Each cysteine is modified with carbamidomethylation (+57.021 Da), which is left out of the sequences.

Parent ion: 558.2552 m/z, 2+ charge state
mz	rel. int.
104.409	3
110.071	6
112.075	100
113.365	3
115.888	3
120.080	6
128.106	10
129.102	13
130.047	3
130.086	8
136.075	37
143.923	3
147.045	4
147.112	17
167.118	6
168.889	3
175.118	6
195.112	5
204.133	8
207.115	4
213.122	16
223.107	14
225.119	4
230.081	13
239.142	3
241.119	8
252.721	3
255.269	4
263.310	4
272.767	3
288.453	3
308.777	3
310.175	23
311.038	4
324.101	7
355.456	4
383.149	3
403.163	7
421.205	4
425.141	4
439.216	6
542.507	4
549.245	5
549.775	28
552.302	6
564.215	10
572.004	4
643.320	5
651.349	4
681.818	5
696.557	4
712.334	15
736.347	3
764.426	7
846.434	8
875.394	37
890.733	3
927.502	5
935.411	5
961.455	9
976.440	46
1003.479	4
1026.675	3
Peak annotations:
ion	m/z
a1	112.075
y1-H2O	129.102
y1-NH3	130.086
Imm-Y	136.075
y1	147.112
a2	213.122
b2-H2O	223.107
b2	241.119
y2	310.175
int. YC	324.101
int. CLE	403.163
y3-H2O	421.205
y3	439.216
prec-H2O++	549.245
y4	552.302
b4	564.215
y5	712.334
y6	875.394
y7	976.440
Candidate peptides:
* [+42.0106]-PTYCLEYK (0.99)
Mods: acetylation on the N-terminus
Elemental formula: C51H74N10O16S
Calculated mass: 1114.5005 Da
Error: -4.2 ppm
Bond coverage: 7 of 7
Protein's organism: Homo sapiens
Stretches of unproven order: none

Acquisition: The sample analysed here came from Homo sapiens. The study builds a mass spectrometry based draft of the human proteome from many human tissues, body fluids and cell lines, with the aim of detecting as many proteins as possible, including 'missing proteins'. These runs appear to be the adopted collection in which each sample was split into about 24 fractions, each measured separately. The enzyme used for digestion was trypsin. Fragmentation was done with HCD.